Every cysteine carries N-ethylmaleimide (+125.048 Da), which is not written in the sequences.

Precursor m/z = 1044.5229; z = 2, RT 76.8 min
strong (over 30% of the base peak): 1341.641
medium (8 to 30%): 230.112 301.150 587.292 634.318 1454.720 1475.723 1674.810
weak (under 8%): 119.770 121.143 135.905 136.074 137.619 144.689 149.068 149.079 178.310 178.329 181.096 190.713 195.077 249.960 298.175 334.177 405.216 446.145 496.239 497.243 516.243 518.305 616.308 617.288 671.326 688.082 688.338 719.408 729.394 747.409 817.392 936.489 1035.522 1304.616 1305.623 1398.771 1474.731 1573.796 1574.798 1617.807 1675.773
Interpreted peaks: {"y4": 587.292, "y5 +T": 688.338, "y6 +E": 817.392, "y11": 1341.641, "y11^2": 671.326, "y12 +I": 1454.720, "y13 +Y": 1617.807, "y14 +G": 1674.810, "b2 +TQ": 230.112, "b3 +A": 301.150, "b6 +IGY": 634.318, "b7 +I": 747.409, "b6-H2O": 616.308, "b6-NH3": 617.288, "b7-H2O": 729.394, "a7": 719.408, "p-H2O^2": 1035.522, "IGY internal": 334.177, "AIGY internal": 405.216, "Imm-Y": 136.074}
Putative peptide: TQAIGYIPAENIETPWER [very high]
Mods: none
Calculated mass: 2087.0324 Da
Mass error: -0.5 ppm
Share of listed intensity explained: 67%
Backbone bonds with an ion: 9 of 17
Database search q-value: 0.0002

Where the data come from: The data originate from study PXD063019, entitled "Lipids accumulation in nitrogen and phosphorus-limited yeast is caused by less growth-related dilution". The study covers Yarrowia lipolytica and Rhodotorula toruloides. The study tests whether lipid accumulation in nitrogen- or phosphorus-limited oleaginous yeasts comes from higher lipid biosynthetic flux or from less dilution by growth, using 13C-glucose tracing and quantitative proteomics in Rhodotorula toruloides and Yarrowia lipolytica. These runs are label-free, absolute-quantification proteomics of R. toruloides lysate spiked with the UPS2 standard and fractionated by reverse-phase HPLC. Recorded for this sample: strain: IFO0880; material: cells; method: label-free data-dependent acquisition, Orbitrap Fusion Lumos. Cleaved with trypsin. Fragmented using HCD.